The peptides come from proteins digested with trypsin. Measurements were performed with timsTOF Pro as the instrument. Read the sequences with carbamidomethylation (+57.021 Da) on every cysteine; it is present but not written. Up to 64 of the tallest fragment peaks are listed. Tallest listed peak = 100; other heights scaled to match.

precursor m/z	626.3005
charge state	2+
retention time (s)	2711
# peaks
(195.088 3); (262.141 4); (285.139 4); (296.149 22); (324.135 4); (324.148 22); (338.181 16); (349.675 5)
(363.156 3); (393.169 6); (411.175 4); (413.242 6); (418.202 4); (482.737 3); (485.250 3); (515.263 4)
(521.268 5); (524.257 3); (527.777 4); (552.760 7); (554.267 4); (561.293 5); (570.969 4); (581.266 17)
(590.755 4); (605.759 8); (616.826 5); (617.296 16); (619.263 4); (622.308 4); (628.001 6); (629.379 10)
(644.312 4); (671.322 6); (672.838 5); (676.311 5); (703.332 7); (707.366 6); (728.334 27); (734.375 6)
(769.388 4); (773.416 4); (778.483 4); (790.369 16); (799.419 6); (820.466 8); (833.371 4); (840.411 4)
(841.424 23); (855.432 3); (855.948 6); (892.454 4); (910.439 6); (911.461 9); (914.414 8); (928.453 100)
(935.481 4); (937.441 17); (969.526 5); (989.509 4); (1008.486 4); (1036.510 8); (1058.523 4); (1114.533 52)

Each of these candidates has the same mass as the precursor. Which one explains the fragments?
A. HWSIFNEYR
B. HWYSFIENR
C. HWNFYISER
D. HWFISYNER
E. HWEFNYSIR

Answer: A, HWSIFNEYR.

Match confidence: 99%
Ion assignments:
  338.18 y2 +YR
  581.27 y4 +NE
  728.33 y5 +F
  841.42 y6 +I
  928.45 y7 +S
  1114.53 y8 +W
  324.15 b2 +HW
  411.18 b3 +S
  524.26 b4 +I
  671.32 b5 +F
  914.41 b7 +NE
  910.44 y7-H2O
  393.17 b3-H2O
  296.15 a2
  617.30 p-H2O++